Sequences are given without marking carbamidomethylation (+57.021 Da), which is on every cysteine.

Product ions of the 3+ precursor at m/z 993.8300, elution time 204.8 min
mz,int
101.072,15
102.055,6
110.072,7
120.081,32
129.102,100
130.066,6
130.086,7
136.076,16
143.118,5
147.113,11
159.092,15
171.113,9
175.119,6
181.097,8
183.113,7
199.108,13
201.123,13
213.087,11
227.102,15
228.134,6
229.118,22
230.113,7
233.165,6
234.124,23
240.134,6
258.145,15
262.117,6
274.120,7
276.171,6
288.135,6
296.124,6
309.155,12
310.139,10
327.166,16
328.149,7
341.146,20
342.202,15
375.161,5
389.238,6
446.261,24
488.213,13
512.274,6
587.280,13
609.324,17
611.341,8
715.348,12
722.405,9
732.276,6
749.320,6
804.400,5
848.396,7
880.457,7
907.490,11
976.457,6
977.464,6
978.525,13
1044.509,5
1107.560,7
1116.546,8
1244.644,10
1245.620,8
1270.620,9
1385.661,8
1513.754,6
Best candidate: LDIFKDFQEETVKDYEAGQLYGLEK with an M+1 precursor (prob. 90%)
Modifications: none; Molecular formula: C136H204N30O45; Calculated monoisotopic mass: 2977.4597 Da; Matched intensity: 50%; Cleavages seen: 13 of 24; Source protein: La-related protein 1 (LARP1, Q6PKG0); Protein positions: 968-992; Residues the ladder does not order: L1-D2, F4-V12, G18-Q19, L23-E24
Peak labels: [(101.072, "immonium Q"), (102.055, "immonium E"), (120.081, "immonium F"), (129.102, "y1-H2O"), (130.066, "y2-NH3++"), (130.086, "y1-NH3"), (136.076, "immonium Y"), (147.113, "y1"), (201.123, "a2"), (229.118, "b2"), (258.145, "y2-H2O"), (342.202, "b3"), (389.238, "y3"), (446.261, "y4"), (609.324, "y5"), (722.405, "y6"), (907.490, "y8"), (978.525, "y9"), (1107.560, "y10"), (1270.620, "y11"), (1385.661, "y12"), (1513.754, "y13")]

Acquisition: The sample was obtained from Homo sapiens. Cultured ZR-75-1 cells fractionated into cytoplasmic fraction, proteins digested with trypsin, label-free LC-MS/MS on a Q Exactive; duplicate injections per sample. Sample conditions: strain: ZR-75-1; material: cultured breast cancer cells; health: breast carcinoma cell line; method: label-free LC-MS/MS, Q Exactive. The peptides result from digestion with trypsin. Fragmentation technique: HCD.